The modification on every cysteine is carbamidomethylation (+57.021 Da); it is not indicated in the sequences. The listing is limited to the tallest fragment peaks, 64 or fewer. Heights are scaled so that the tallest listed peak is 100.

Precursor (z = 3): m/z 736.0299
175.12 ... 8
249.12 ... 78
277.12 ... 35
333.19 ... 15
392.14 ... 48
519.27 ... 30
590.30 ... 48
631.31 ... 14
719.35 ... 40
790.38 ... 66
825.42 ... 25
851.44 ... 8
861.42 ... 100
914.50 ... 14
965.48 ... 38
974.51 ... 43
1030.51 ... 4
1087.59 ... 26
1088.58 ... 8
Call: FEDLENDQKLLAAEAWSAR (0.99)
Precursor error: -1.1 ppm; Share of listed intensity explained: 90%; Cleavages seen: 12 of 18; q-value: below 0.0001; From protein: Glutamate synthase [NADPH] large chain (gltB, Q88CV4); Location: 756-774; Measured neutral mass: 2205.068 Da; Order not shown by the fragments: F1-E2, E5-K9, S17-A18
Explained peaks:
y1	175.12
a2	249.12
b2	277.12
y3	333.19
b3	392.14
y4	519.27
y5	590.30
y6	719.35
y7	790.38
y15++	851.44
y8	861.42
y17++	965.48
y9	974.51
y10	1087.59

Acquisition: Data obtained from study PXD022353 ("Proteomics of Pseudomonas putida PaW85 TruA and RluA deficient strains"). Taxon: Pseudomonas putida KT2440. Sample conditions: strain: PaW85 (KT2440 isogenic); material: whole cells; genotype: truA deletion; medium: M9 glucose + casamino acids; time: mid-log phase. Digestion enzyme: trypsin. Data acquired on LTQ Orbitrap XL.